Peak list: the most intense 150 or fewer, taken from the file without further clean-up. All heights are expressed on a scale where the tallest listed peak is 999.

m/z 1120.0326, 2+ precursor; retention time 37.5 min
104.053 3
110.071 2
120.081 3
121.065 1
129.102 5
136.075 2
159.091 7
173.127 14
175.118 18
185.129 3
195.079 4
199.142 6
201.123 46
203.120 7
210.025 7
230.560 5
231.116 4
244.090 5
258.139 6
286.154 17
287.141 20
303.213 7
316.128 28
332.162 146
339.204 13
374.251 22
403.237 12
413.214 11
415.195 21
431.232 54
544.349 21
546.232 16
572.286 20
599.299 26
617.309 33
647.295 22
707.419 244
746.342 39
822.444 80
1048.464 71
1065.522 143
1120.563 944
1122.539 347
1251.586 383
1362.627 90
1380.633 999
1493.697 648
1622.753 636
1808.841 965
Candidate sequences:
* SIMVWEIEEGNEDYAVAKR (confidence 99%)
Mods: none
Mass error: -5.4 ppm
Backbone bonds with an ion: 15 of 18
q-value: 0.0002
Protein match: Guanine nucleotide-binding protein subunit beta-like protein (PPAR00522_LOCUS1000, A0A7S0UK89)
Measured neutral mass: 2238.051 Da
Stretches of unproven order: S1-I2, N11-E12, A15-V16
Peaks accounted for:
  1380.633 y12
  1808.841 y15
  1493.697 y13
  1622.753 y14
  1251.586 y11
  1122.539 y10
  707.419 y6
  332.162 b3
  1065.522 y9
  1362.627 y12-H2O
  822.444 y7
  431.232 b4
  201.123 b2
  746.342 b6
  617.309 b5
  316.128 int(WE)
  599.299 b5-H2O
  374.251 y3
  415.195 int(VWE)
  544.349 y5
  175.118 y1
  286.154 int(VW)
  546.232 int(MVWE)
  173.127 a2
  403.237 a4
  413.214 b4-H2O
  159.091 imm(W)
  203.120 int(MV-CO)
  303.213 y2
  244.090 int(NE)
  231.116 int(MV)
  104.053 imm(M)
  136.075 imm(Y)

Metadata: Biological source: Polytomella sp. SAG 198.80. Proteolytic enzyme: trypsin. Instrument: Q Exactive HF.